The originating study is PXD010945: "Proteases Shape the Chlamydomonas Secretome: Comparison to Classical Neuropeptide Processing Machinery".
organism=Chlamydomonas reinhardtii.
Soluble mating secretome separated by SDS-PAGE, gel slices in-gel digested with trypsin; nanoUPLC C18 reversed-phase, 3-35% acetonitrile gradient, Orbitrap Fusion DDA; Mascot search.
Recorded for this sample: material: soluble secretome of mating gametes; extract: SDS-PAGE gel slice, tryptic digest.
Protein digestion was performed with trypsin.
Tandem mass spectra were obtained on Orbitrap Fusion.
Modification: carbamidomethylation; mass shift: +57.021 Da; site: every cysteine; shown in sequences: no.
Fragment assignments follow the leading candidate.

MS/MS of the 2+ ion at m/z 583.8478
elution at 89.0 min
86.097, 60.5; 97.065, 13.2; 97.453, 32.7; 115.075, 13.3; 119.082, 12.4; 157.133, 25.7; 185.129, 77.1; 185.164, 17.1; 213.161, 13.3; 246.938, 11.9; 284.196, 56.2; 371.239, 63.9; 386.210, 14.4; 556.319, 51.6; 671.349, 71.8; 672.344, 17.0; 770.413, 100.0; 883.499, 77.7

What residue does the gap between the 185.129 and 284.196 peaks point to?
The step is 99.067; valine (V) has residue mass 99.068 and matches it.

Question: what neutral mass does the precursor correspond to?
1165.681 Da, which is the difference m/z − 1.00728 multiplied by 2.

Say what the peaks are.
386.210: y4, 556.319: y6, 671.349: y7, 770.413: y8, 883.499: y9, 185.129: b2, 284.196: b3, 157.133: a2, 185.164: int VL-CO, 213.161: int VL, 86.097: L/I immonium

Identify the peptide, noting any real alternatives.
LAVLVDVAGGPR
P(correct): 99%
Lower-ranked matches: none

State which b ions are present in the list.
b2 and b3.

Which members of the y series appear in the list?
y4, y6, y7, y8 and y9.

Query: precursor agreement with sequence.
The m/z calculates to 583.8482, so the error is -0.7 ppm.